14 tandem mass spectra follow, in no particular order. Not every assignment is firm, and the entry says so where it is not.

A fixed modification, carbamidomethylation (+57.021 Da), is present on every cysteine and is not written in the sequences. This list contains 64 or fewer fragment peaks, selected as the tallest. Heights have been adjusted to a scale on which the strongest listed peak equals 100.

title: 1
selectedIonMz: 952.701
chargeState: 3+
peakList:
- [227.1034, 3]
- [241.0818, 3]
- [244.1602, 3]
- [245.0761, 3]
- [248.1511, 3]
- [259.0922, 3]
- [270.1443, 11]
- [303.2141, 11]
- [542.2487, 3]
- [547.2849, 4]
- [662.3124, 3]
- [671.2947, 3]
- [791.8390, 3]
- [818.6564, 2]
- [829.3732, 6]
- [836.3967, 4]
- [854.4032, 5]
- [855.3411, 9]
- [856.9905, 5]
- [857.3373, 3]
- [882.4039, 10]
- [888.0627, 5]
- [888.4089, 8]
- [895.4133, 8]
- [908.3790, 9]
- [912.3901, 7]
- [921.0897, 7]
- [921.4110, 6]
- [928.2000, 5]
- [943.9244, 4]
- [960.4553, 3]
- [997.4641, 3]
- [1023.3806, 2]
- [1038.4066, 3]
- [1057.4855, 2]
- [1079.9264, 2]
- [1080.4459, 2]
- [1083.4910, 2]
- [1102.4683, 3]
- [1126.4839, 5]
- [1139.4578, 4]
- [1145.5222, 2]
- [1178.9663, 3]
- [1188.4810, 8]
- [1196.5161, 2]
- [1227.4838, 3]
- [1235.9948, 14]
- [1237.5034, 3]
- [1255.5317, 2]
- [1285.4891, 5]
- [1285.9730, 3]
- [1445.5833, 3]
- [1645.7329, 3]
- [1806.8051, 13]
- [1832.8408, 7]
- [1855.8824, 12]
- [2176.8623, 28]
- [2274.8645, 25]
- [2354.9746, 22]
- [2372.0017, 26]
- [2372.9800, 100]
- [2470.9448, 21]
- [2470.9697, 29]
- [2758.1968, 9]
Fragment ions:
b3-H2O+: 270.1443
y2+: 303.2141
y4+: 547.2849
y5+: 662.3124
b15-H3PO4++: 855.3411
y16-NH3++: 1023.3806
b9+: 1038.4066
y20-H3PO4++: 1235.9948
y18-H3PO4+: 2274.8645
y20-H3PO4+: 2470.9697
Best candidate: SSLPVT(ph)EDEKEEESS(ph)EEEDEDKR (0.25) or SSLPVTEDEKEEES(ph)S(ph)EEEDEDKR (0.25) or SSLPVT(ph)EDEKEEES(ph)SEEEDEDKR (0.25) or S(ph)SLPVTEDEKEEESS(ph)EEEDEDKR (0.05)
Positional isomers that this scan does not fully resolve.

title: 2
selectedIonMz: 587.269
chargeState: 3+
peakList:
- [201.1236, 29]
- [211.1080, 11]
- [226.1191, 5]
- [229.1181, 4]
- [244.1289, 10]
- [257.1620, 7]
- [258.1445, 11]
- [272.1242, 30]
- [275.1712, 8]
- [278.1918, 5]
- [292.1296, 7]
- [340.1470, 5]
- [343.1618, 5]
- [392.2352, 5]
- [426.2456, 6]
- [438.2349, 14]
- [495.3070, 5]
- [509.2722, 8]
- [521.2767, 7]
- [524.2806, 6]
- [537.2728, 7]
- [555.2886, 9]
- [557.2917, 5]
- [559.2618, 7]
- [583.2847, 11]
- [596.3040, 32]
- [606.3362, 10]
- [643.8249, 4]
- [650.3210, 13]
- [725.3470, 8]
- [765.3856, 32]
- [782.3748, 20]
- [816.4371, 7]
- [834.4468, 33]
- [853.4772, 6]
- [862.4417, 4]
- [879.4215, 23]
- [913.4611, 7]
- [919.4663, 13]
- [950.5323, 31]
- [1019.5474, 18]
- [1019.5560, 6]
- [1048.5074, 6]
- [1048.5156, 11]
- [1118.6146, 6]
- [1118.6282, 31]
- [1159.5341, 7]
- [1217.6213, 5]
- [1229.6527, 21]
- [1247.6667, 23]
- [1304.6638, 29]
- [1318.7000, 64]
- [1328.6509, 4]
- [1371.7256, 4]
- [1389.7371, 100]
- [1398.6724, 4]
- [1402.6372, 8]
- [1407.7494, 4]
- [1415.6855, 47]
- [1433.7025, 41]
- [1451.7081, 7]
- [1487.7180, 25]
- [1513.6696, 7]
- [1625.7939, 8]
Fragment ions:
a2+: 201.1236
b2-H2O+: 211.1080
b2+: 229.1181
y2-H2O+: 257.1620
y2-NH3+: 258.1445
y2+: 275.1712
b3-H2O+: 340.1470
y3+: 438.2349
y4+: 509.2722
b5-H2O+: 583.2847
y5+: 596.3040
y6+: 725.3470
y7+: 782.3748
y8+: 879.4215
y11-H3PO4+: 1217.6213
y12-H3PO4+: 1304.6638
y12+: 1402.6372
y13-H3PO4+: 1433.7025
y13-H2O+: 1513.6696
Best candidate: EVESRLS(ph)PGESAYQK (0.95) or EVES(ph)RLSPGESAYQK (0.05)
Positional isomers that this scan does not fully resolve.
Backbone bonds with an ion: 9 of 14; Source protein: Phostensin (PPP1R18, Q6NYC8)

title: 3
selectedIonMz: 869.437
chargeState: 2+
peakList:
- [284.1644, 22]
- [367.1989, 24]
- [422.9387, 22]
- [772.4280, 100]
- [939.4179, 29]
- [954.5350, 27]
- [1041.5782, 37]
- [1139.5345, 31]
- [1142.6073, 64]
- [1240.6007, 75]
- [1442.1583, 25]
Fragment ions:
b3-H2O+: 284.1644
y7+: 772.4280
y8+: 939.4179
y9-H3PO4+: 954.5350
y10-H3PO4+: 1041.5782
y10+: 1139.5345
y11-H3PO4+: 1142.6073
y11+: 1240.6007
Best candidate: LTSPVTSIS(ph)PIQASEK (0.90)
Backbone bonds with an ion: 4 of 15; Source protein: BRCA2-interacting transcriptional repressor EMSY (EMSY, Q7Z589)

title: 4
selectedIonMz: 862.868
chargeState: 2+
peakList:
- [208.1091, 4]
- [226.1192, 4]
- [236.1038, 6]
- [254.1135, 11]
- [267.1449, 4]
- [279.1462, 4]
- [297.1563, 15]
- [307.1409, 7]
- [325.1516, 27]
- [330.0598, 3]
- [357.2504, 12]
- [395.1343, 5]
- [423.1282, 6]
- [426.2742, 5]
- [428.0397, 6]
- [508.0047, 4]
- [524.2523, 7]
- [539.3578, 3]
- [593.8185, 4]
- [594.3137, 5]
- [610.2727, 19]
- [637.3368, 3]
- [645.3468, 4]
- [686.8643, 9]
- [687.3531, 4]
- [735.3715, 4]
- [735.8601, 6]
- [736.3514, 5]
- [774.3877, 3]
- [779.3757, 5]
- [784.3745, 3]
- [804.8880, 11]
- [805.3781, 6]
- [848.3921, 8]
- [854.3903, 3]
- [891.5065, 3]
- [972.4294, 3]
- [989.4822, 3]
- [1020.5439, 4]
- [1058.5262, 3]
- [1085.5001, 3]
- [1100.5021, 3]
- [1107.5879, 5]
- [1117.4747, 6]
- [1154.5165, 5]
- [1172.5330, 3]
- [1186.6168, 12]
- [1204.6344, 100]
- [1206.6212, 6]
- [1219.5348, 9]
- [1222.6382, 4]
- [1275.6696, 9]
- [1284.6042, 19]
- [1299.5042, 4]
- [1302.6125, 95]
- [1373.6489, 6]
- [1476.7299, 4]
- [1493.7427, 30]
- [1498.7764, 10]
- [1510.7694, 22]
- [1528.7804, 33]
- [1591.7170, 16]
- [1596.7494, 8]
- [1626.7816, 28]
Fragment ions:
b3-H3PO4+: 254.1135
b4-H3PO4+: 325.1516
y3+: 357.2504
a4+: 395.1343
b4+: 423.1282
y4-H3PO4+: 426.2742
y4+: 524.2523
y5-H3PO4+: 539.3578
y5+: 637.3368
y13-H3PO4++: 686.8643
y13++: 735.8601
y6+: 774.3877
y14++: 779.3757
y8-H3PO4+: 891.5065
y8+: 989.4822
y9-H3PO4+: 1020.5439
y9-H2O+: 1100.5021
y10-H3PO4+: 1107.5879
y11-H3PO4+: 1204.6344
y12-H3PO4+: 1275.6696
y11-H2O+: 1284.6042
y11+: 1302.6125
y12+: 1373.6489
Best candidate: S(ph)SPAPSENTHIS(ph)PLK (0.55) or SS(ph)PAPSENTHIS(ph)PLK (0.40)
Positional isomers that this scan does not fully resolve.
Source protein: Zinc finger protein 40 (HIVEP1, P15822)

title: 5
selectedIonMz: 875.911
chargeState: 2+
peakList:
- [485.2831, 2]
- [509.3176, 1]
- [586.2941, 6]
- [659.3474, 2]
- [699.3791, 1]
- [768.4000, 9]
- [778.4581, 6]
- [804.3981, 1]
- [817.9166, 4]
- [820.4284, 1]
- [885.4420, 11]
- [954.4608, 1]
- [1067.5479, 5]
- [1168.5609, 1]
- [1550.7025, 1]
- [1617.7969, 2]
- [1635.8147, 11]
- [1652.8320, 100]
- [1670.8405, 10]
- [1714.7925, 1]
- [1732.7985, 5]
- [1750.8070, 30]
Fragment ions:
y5+: 485.2831
b5+: 586.2941
y7+: 659.3474
b6+: 699.3791
b7-H3PO4+: 768.4000
y9+: 885.4420
y10-H3PO4+: 954.4608
y11-H3PO4+: 1067.5479
b11-H3PO4+: 1168.5609
prec+: 1750.8070
Best candidate: RVTNDIS(ph)PESSPGVGR (0.90)
Backbone bonds with an ion: 5 of 15; Source protein: Pericentriolar material 1 protein (PCM1, Q15154)

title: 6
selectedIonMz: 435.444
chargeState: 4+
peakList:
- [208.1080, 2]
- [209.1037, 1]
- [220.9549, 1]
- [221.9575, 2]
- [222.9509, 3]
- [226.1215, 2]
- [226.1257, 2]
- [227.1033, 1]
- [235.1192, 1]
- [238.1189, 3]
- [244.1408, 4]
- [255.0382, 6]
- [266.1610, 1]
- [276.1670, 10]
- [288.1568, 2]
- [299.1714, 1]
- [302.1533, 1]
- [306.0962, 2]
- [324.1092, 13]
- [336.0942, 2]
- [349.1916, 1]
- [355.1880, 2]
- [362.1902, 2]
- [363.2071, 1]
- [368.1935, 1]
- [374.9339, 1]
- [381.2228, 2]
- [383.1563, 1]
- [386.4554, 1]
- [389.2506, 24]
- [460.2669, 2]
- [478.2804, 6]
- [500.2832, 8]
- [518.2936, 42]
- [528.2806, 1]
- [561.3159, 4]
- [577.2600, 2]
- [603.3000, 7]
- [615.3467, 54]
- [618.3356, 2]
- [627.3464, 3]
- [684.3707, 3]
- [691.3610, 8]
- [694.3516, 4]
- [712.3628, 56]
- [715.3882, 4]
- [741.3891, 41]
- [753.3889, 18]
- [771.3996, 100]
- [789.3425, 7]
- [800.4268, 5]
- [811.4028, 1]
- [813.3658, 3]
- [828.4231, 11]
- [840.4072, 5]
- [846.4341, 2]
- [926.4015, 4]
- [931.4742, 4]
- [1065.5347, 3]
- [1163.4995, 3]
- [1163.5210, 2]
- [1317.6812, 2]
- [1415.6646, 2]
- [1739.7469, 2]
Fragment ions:
b2-H3PO4+: 226.1257
y2-H2O+: 266.1610
b2-H2O+: 306.0962
b2+: 324.1092
y3+: 381.2228
y4-H2O+: 460.2669
y4+: 478.2804
y5-H3PO4+: 561.3159
b4+: 577.2600
y6-H3PO4+: 618.3356
b6-H3PO4+: 691.3610
y7-H3PO4+: 715.3882
b6+: 789.3425
y7+: 813.3658
b7-H3PO4+: 828.4231
b7+: 926.4015
b10-H3PO4+: 1163.5210
y12-H3PO4+: 1317.6812
y12+: 1415.6646
Best candidate: RS(ph)PRPDHPGT(ph)PPHK (0.90)
Backbone bonds with an ion: 6 of 13; Source protein: Wee1-like protein kinase (WEE1, P30291)

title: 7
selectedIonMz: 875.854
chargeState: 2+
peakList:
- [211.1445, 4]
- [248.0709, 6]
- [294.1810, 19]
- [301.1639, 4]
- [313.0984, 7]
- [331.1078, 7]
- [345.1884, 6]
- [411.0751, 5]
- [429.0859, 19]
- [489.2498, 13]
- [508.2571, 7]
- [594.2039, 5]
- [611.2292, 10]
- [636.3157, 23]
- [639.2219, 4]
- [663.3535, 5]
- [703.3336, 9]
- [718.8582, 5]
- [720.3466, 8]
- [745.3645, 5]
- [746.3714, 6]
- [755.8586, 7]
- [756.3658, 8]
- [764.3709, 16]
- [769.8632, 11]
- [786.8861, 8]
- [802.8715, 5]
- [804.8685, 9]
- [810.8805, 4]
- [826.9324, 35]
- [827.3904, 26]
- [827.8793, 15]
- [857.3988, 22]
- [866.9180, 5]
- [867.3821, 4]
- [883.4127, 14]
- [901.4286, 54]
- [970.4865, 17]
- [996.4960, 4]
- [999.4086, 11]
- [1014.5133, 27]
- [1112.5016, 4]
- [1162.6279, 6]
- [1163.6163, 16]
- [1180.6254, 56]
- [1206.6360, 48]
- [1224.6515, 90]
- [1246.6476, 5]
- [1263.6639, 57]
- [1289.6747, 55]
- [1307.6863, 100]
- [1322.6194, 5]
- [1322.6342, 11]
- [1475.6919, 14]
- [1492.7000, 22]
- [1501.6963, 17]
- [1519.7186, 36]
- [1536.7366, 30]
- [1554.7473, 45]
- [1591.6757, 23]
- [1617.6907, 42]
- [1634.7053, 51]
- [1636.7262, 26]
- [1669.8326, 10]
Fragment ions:
b2+: 248.0709
b3-H3PO4+: 331.1078
y3-H3PO4+: 345.1884
b3-H2O+: 411.0751
b3+: 429.0859
y4-H3PO4+: 508.2571
a5+: 611.2292
y5-H3PO4+: 636.3157
b5+: 639.2219
y11-H3PO4++: 703.3336
y6-H3PO4+: 764.3709
y7-H3PO4+: 901.4286
y7+: 999.4086
y8-H3PO4+: 1014.5133
y8+: 1112.5016
y10-H3PO4+: 1224.6515
y10+: 1322.6194
y12-H3PO4+: 1492.7000
Best candidate: CST(ph)PLLHQQYTS(ph)R (0.55) or CST(ph)PLLHQQYT(ph)SR (0.35)
Positional isomers that this scan does not fully resolve.
Source protein: Chromodomain-helicase-DNA-binding protein 8 (CHD8, Q9HCK8)

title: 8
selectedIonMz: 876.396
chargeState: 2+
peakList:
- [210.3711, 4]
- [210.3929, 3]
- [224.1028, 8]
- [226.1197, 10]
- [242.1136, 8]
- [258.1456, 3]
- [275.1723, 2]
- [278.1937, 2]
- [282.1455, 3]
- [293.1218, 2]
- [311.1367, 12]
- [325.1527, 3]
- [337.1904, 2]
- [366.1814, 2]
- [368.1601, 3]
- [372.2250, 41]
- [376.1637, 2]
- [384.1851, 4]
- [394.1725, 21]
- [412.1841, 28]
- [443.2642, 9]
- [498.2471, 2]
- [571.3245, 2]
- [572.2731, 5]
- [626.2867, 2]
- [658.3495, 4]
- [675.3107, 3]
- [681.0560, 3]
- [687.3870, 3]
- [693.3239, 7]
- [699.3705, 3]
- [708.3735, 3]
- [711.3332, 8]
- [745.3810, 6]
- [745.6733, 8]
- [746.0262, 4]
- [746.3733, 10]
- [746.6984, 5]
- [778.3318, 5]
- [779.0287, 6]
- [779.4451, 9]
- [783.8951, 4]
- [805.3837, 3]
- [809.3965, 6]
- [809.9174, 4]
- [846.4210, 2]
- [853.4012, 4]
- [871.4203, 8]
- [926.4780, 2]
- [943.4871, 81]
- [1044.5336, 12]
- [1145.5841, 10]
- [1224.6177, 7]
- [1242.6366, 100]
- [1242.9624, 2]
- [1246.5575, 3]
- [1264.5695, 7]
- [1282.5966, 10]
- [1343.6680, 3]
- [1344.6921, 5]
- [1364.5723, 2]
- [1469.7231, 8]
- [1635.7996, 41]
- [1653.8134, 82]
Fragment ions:
b3-H2O+: 224.1028
internal PQ: 226.1197
b3+: 242.1136
y2-NH3+: 258.1456
y2+: 275.1723
b4-H3PO4+: 311.1367
y3+: 372.2250
b5-H3PO4+: 412.1841
y4+: 443.2642
y5+: 571.3245
internal PTSSQA: 572.2731
y6+: 658.3495
b8-H3PO4+: 711.3332
y7+: 745.3810
y16-H3PO4++: 783.8951
y9+: 943.4871
y10+: 1044.5336
y11+: 1145.5841
y12-H2O+: 1224.6177
y12+: 1242.6366
b14-H3PO4+: 1282.5966
y13+: 1343.6680
y15-H3PO4+: 1469.7231
Best candidate: SPGS(ph)TPTTPTSSQAPQK (0.70) or S(ph)PGSTPTTPTSSQAPQK (0.15) or SPGST(ph)PTTPTSSQAPQK (0.10)
Positional isomers that this scan does not fully resolve.
Source protein: Nuclear pore complex protein Nup214 (NUP214, P35658)

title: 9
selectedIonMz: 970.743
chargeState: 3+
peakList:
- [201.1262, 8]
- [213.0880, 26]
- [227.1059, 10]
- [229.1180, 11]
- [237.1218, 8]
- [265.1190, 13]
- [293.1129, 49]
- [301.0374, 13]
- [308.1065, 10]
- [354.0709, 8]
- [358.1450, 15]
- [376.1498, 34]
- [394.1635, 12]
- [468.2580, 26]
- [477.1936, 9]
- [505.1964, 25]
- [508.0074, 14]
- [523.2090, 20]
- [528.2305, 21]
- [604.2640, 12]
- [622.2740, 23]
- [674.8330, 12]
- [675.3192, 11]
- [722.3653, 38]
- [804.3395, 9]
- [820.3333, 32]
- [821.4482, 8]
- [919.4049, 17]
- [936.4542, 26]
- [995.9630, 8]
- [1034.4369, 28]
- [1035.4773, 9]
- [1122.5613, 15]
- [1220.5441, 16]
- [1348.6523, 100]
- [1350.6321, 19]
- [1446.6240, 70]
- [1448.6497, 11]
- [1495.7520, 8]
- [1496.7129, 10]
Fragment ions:
internal EV-CO: 201.1262
b2-H2O+: 213.0880
internal EV: 229.1180
internal TY-CO: 237.1218
internal TY: 265.1190
internal YE: 293.1129
internal FC: 308.1065
b3-H2O+: 376.1498
b3+: 394.1635
y4+: 468.2580
b4-H2O+: 505.1964
b4+: 523.2090
internal PESVD: 528.2305
b5-H2O+: 604.2640
b5+: 622.2740
y14-H3PO4++: 674.8330
y8-H3PO4+: 722.3653
b7-H2O+: 804.3395
y8+: 820.3333
y9+: 919.4049
y10-H3PO4+: 936.4542
y19-H3PO4++: 995.9630
y10+: 1034.4369
y12-H3PO4+: 1122.5613
y12+: 1220.5441
y14-H3PO4+: 1348.6523
y14+: 1446.6240
Best candidate: ETYEVEASTFCFPESVDVGGAS(ph)PHSK (0.90)
Backbone bonds with an ion: 9 of 25; Source protein: Cerebral cavernous malformations 2 protein (CCM2, Q9BSQ5)

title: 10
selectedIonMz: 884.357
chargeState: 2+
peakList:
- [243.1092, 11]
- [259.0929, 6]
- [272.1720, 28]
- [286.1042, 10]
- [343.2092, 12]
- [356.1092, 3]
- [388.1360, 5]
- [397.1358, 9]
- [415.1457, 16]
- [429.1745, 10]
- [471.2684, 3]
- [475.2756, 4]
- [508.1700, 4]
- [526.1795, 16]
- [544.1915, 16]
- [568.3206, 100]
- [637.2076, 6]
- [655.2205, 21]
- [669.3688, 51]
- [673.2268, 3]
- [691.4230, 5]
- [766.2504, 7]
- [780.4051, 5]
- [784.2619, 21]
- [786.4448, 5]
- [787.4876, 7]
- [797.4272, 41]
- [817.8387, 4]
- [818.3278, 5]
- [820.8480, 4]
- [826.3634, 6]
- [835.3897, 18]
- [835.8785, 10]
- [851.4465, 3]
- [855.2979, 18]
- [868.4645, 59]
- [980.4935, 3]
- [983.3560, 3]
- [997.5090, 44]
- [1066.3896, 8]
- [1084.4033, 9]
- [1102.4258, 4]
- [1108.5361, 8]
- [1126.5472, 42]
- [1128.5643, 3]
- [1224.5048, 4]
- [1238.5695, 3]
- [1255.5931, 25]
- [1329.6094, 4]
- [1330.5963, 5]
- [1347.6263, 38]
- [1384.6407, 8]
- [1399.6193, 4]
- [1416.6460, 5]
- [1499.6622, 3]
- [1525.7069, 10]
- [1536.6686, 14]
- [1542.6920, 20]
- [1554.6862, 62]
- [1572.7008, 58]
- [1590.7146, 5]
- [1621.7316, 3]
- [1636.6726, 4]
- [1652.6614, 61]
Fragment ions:
internal EE: 259.0929
y2+: 272.1720
b3-H3PO4+: 286.1042
y3+: 343.2092
internal EEE: 388.1360
b4-H3PO4+: 415.1457
y4+: 471.2684
b5-H3PO4+: 544.1915
y5+: 568.3206
y6+: 669.3688
b6-H3PO4+: 673.2268
y7-NH3+: 780.4051
y7+: 797.4272
y8+: 868.4645
y9+: 997.5090
b10-H3PO4+: 1102.4258
y10-H2O+: 1108.5361
y10+: 1126.5472
y11-NH3+: 1238.5695
y11+: 1255.5931
y12+: 1384.6407
y13+: 1499.6622
Best candidate: S(ph)TDEEEEAQTPQAPR (0.65) or ST(ph)DEEEEAQTPQAPR (0.30)
Positional isomers that this scan does not fully resolve.
Source protein: REST corepressor 3 (RCOR3, Q9P2K3)

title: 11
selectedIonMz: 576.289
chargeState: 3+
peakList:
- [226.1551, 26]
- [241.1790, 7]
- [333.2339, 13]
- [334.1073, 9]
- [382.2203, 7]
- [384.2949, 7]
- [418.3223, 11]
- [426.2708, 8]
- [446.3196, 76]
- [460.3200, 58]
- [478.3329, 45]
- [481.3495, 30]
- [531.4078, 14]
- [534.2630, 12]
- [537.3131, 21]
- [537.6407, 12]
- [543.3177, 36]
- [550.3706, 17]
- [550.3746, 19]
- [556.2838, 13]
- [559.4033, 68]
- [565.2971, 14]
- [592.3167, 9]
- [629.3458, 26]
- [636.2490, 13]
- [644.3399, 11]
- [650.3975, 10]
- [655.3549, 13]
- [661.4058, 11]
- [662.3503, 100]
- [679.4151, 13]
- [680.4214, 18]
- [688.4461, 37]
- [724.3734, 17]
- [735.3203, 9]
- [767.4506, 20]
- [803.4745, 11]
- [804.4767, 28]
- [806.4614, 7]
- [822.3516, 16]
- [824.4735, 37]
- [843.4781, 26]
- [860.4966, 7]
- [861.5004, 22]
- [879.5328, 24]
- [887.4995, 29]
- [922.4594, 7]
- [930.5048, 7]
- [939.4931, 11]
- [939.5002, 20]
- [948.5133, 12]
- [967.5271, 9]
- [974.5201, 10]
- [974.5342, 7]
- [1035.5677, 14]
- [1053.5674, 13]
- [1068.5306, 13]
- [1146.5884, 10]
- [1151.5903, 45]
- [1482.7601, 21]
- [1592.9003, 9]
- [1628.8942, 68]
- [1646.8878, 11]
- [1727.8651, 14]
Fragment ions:
b4-H3PO4+: 382.2203
y10++: 537.3131
b6-H3PO4+: 556.2838
y5+: 565.2971
b6-H2O+: 636.2490
y6-H2O+: 644.3399
b7-H3PO4+: 655.3549
y6+: 662.3503
b7-H2O+: 735.3203
b8-H2O+: 822.3516
y8+: 887.4995
b10-H3PO4+: 967.5271
y9+: 974.5342
b15-H3PO4+: 1482.7601
Best candidate: RGS(ph)VSSVSPKPPSSFK (0.55) or RGSVS(ph)SVSPKPPSSFK (0.30) or RGSVSS(ph)VSPKPPSSFK (0.05)
Positional isomers that this scan does not fully resolve.
Source protein: Denticleless protein homolog (DTL, Q9NZJ0)

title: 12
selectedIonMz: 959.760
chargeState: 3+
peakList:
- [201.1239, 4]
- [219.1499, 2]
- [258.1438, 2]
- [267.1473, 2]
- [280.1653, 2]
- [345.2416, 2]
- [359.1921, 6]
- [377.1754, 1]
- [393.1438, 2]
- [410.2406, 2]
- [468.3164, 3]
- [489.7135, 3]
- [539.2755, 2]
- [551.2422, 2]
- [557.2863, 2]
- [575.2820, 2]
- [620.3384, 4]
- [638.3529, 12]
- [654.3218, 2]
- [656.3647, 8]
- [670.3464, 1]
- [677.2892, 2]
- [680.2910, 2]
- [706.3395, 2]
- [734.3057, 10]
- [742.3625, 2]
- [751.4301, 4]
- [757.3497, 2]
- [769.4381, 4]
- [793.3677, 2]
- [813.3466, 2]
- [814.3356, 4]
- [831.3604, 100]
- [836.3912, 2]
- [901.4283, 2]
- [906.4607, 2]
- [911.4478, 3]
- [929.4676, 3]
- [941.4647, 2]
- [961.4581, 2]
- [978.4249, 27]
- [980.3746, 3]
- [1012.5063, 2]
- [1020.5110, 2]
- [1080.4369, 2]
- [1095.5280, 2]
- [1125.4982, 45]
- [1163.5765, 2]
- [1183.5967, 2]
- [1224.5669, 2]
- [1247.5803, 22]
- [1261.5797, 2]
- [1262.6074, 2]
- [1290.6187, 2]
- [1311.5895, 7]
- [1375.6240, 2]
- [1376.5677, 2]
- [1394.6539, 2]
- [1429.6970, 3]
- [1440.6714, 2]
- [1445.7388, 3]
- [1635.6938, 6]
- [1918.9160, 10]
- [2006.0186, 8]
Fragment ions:
b2+: 201.1239
b3+: 258.1438
b4+: 359.1921
y3+: 377.1754
y9++: 489.7135
b6-H2O+: 539.2755
b6+: 557.2863
b7-H2O+: 638.3529
b7+: 656.3647
y6+: 677.2892
y7+: 734.3057
b8-H2O+: 751.4301
b8+: 769.4381
y8-H2O+: 813.3466
y8-NH3+: 814.3356
y8+: 831.3604
b9-H2O+: 911.4478
b9+: 929.4676
y9+: 978.4249
b10-H3PO4+: 1012.5063
y10+: 1125.4982
y11+: 1224.5669
y23-H3PO4++: 1261.5797
y12+: 1311.5895
b15-H2O+: 1635.6938
Best candidate: SLGTPTVICT(ph)PTEESVFFPGNGESDR (0.85) or SLGTPTVICTPT(ph)EESVFFPGNGESDR (0.15)
Positional isomers that this scan does not fully resolve.
Backbone bonds with an ion: 15 of 25; Source protein: Outer kinetochore KNL1 complex subunit KNL1 (KNL1, Q8NG31)

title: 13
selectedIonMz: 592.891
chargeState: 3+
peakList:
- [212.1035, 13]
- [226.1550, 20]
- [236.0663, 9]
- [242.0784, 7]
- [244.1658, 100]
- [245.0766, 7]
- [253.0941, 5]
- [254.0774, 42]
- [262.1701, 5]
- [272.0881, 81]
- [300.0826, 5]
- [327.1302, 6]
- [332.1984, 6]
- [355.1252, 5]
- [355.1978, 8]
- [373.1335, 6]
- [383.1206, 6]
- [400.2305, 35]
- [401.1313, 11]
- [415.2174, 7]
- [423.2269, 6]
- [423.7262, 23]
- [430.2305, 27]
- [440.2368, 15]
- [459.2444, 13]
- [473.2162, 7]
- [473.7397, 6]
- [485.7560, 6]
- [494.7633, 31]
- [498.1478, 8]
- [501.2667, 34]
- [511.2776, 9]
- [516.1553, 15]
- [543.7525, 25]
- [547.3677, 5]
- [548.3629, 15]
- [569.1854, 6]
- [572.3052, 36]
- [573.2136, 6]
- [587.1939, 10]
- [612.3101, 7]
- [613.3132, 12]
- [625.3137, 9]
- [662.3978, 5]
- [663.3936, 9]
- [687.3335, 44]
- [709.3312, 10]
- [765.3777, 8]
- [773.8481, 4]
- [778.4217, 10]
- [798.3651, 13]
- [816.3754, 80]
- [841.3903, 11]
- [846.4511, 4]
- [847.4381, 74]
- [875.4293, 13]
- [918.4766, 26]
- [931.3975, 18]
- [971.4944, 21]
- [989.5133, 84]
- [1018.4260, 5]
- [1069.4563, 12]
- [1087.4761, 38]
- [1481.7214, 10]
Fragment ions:
b2+: 253.0941
y4+: 440.2368
y5+: 511.2776
y6+: 625.3137
y8+: 841.3903
Best candidate: HDDGTQS(ph)DSENAGAHR (0.50) or HDDGT(ph)QSDSENAGAHR (0.35)
Positional isomers that this scan does not fully resolve.
Source protein: Centrosomal protein of 170 kDa (CEP170, Q5SW79)

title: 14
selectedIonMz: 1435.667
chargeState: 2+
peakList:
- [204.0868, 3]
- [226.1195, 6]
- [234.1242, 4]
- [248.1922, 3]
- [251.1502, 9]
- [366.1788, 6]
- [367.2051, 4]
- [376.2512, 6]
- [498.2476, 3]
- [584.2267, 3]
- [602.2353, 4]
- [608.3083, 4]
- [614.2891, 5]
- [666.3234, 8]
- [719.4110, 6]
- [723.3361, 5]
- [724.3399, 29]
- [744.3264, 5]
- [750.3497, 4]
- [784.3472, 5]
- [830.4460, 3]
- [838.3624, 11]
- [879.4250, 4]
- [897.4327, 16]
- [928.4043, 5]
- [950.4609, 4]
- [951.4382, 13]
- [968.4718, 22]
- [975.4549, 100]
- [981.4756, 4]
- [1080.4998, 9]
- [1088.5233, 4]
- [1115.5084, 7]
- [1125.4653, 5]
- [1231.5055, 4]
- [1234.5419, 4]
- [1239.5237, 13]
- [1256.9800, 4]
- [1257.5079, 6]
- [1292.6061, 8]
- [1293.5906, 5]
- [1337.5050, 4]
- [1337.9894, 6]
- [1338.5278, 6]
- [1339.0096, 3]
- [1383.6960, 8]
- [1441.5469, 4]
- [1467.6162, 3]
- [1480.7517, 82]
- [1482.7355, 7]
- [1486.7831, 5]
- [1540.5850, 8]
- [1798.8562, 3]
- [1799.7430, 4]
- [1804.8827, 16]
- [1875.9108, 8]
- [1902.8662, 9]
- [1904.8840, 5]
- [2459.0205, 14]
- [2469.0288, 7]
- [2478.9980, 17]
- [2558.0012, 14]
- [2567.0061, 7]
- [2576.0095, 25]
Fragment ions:
y6+: 666.3234
b8+: 784.3472
b9-H2O+: 879.4250
b9+: 897.4327
b10-H2O+: 950.4609
b10-NH3+: 951.4382
b10+: 968.4718
y9+: 975.4549
b14-H3PO4+: 1292.6061
y13+: 1383.6960
y14+: 1480.7517
y18-H3PO4+: 1804.8827
y19-H3PO4+: 1875.9108
y18+: 1902.8662
Best candidate: AGSNEDPILAPSGT(ph)PPPTIPPDETFGGR (0.75) or AGSNEDPILAPS(ph)GTPPPTIPPDETFGGR (0.15)
Positional isomers that this scan does not fully resolve.
Source protein: Proline-, glutamic acid- and leucine-rich protein 1 (PELP1, Q8IZL8)

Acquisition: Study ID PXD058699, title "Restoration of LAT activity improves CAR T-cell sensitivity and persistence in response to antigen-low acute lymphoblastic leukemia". The specimen is from Homo sapiens. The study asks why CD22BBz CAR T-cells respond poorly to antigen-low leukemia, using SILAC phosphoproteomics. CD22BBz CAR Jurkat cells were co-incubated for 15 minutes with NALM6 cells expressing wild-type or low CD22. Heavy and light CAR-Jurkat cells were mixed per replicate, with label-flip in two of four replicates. Proteolytic enzyme: trypsin. MS/MS acquired on Q Exactive HF-X. Processing: isotope clusters collapsed and converted to charge 1; other peaks left as measured.